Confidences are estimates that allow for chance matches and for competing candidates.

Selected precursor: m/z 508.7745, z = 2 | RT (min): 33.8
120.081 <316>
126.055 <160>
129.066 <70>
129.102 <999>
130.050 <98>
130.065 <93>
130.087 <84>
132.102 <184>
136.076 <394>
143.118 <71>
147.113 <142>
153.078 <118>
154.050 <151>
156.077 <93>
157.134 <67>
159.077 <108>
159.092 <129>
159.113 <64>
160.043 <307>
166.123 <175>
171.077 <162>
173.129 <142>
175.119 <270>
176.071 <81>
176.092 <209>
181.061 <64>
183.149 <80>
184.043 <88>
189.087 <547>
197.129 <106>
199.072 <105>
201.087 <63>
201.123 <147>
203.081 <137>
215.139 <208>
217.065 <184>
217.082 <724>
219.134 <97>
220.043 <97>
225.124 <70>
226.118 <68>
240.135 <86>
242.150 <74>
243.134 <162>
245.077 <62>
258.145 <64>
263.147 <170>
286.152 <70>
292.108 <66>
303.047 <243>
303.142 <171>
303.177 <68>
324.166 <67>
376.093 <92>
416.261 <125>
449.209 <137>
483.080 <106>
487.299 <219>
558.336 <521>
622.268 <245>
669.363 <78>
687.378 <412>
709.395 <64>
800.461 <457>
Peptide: SELEAALQR
Confidence: 99%
Formula: C42H73N13O16
Monoisotopic mass: 1015.5298 Da
Precursor error: +4.5 ppm
Matched intensity: 32%
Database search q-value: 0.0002
From protein: Keratin, type II cytoskeletal 8 (KRT8, P05787)
Position in protein: 354-362
Neutral mass: 1015.534 Da
Cleavage: one end was not made by the enzyme
Matched peaks:
217.082: b2
189.087: a2
558.336: y5
800.461: y7
687.378: y6
175.119: y1
487.299: y4
416.261: y3
199.072: b2-H2O
669.363: y6-H2O
286.152: y2-NH3
303.177: y2

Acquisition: The material is from Homo sapiens. Conditions of this sample: material: organoid conditioned medium; treatment: forskolin; dose: 10 µM; time: 24 h secretion after 5 days differentiation; extract: 10 kDa filtrate, endogenous peptides. The digestion used trypsin. The spectra come from Q Exactive HF, and fragmentation was by HCD.